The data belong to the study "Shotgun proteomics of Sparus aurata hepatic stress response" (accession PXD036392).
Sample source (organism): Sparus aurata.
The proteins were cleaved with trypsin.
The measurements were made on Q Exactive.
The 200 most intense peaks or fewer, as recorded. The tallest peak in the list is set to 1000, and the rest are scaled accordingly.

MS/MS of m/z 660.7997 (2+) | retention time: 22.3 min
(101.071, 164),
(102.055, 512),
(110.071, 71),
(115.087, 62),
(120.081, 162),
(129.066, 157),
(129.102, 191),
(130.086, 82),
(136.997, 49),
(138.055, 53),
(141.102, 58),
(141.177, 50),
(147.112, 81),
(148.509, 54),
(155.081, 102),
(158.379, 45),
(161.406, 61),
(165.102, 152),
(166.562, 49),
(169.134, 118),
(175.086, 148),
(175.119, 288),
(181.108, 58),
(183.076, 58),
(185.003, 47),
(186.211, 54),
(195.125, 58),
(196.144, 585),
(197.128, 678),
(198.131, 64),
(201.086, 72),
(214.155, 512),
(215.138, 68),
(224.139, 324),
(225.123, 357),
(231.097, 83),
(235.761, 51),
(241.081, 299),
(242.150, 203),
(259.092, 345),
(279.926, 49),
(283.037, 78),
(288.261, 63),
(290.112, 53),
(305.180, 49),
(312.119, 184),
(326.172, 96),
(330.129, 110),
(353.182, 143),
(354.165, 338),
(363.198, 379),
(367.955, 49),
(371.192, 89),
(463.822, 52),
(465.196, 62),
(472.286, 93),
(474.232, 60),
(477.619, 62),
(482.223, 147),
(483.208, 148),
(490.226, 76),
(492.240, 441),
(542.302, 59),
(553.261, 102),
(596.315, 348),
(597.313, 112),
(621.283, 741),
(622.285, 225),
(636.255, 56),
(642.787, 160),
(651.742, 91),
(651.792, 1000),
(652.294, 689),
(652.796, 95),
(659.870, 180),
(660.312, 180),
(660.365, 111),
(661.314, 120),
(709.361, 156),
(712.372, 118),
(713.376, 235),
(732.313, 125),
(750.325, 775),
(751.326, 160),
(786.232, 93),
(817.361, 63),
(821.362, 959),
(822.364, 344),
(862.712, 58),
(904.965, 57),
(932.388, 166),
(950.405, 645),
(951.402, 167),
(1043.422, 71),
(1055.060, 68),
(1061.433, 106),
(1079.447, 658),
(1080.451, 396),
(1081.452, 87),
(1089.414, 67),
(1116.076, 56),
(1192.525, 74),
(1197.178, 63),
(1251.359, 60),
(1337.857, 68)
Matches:
#1 QLEEAEEESTR | 99%
Mods: none
Molecular formula: C52H85N15O25
Precursor error: +0.6 ppm
Protein match: Myosin heavy chain 10 (MYH10, A0A671UJA6)
Organism: Sparus aurata
Order taken from the database: S9-T10
Peak identities: 651.792 (precursor-H2O++), 821.362 (y7), 750.325 (y6), 621.283 (y5), 652.294 (precursor-H2O++ iso1), 1079.447 (y9), 950.405 (y8), 102.055 (imm. E), 214.155 (a2), 492.240 (y4), 1080.451 (y9 iso1), 363.198 (y3), 225.123 (b2-NH3), 259.092 (internal EE), 822.364 (y7 iso1), 354.165 (b3-NH3), 224.139 (b2-H2O), 241.081 (internal EE-H2O), 175.119 (y1), 622.285 (y5 iso1), 242.150 (b2), 312.119 (internal EEA-H2O), 951.402 (y8 iso1), 932.388 (y8-H2O), 101.071 (a1), 751.326 (y6 iso1), 483.208 (b4-NH3), 482.223 (b4-H2O), 353.182 (b3-H2O), 732.313 (y6-H2O), 330.129 (internal EEA), 1061.433 (y9-H2O), 553.261 (b5-H2O), 652.796 (precursor-H2O++ iso2), 371.192 (b3), 1081.452 (y9 iso2), 231.097 (internal EE-CO), 1192.525 (y10), 201.086 (internal EA), 474.232 (y4-H2O), 183.076 (internal EA-H2O)